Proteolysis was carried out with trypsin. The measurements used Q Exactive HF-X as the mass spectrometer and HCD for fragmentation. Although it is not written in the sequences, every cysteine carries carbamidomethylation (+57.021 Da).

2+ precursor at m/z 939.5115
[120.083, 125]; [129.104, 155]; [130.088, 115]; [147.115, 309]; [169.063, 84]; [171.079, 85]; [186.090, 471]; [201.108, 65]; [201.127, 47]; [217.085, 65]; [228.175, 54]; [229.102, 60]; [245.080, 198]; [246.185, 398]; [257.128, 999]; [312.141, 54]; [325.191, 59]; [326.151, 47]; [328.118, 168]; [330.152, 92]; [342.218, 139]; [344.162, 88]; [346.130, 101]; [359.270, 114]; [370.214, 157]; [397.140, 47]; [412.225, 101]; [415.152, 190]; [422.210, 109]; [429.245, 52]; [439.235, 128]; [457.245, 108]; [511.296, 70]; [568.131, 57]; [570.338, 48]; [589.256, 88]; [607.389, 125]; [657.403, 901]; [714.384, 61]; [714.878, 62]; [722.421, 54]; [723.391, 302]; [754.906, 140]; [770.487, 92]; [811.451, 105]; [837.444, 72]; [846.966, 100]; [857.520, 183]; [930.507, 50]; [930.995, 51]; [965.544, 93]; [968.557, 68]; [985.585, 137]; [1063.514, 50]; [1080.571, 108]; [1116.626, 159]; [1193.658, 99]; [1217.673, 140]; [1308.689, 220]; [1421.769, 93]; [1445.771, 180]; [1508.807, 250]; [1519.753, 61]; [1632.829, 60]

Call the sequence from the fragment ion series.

The precursor m/z of 939.5115 at charge 2+ translates to a neutral mass of 1877.008 Da.

y ladder, read from the C-terminal end, beginning with water plus a proton (19.018):
y1 147.115: +128.097 = K
y2 246.185: +99.070 = V
y3 359.270: +113.085 = L/I
y5 607.389: +248.119 = possibly F + T (order not shown)
y6 722.421: +115.032 = D
y7 837.444: +115.023 = D
y8 965.544: +128.100 = K
y9 1080.571: +115.027 = D
y10 1193.658: +113.087 = L/I
y11 1308.689: +115.031 = D
y12 1421.769: +113.080 = L/I
y13 1508.807: +87.038 = S
Interval from the last y ion to the full peptide (MH+): 369.21 = residues not identified by this step

b ions in order from the N-terminus, measured from a proton (1.007):
b2 186.090: +185.083 = possibly A + N, or G + Q (order not shown)
b3 257.128: +71.038 = A
b4 370.214: +113.086 = L/I
b5 457.245: +87.031 = S
b6 570.338: +113.093 = L/I
b 1519.753: +949.415 = residues not identified by this step
b 1632.829: +113.076 = L/I
Delta (MH+ - H2O - last b): 227.18 = possibly K + V (order not shown)

Result: [185.083]ALSLDLDKDD[248.119]LVK, incomplete where a mass is shown. I and L are not distinguished.

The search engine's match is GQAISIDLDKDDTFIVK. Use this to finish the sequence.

GQ accounts for the 185.083 gap (calc. 185.080).
TF accounts for the 248.119 gap (calc. 248.116).
The peptide's calculated mass is 1876.978 Da.

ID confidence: 0.99
Marked peaks:
- 147.115: y1
- 246.185: y2
- 359.270: y3
- 607.389: y5
- 722.421: y6
- 837.444: y7
- 965.544: y8
- 1080.571: y9
- 1193.658: y10
- 1308.689: y11
- 1421.769: y12
- 1508.807: y13
- 754.906: y13++
- 811.451: y14++
- 846.966: y15++
- 186.090: b2
- 257.128: b3
- 370.214: b4
- 457.245: b5
- 570.338: b6
- 1519.753: b14
- 1632.829: b15
- 129.104: y1-H2O
- 130.088: y1-NH3
- 228.175: y2-H2O
- 169.063: b2-NH3
- 439.235: b5-H2O
- 342.218: a4
- 930.507: parent-H2O++
- 930.995: parent-NH3++
- 201.127: internal IS
- 217.085: internal DT
- 120.083: imm(F)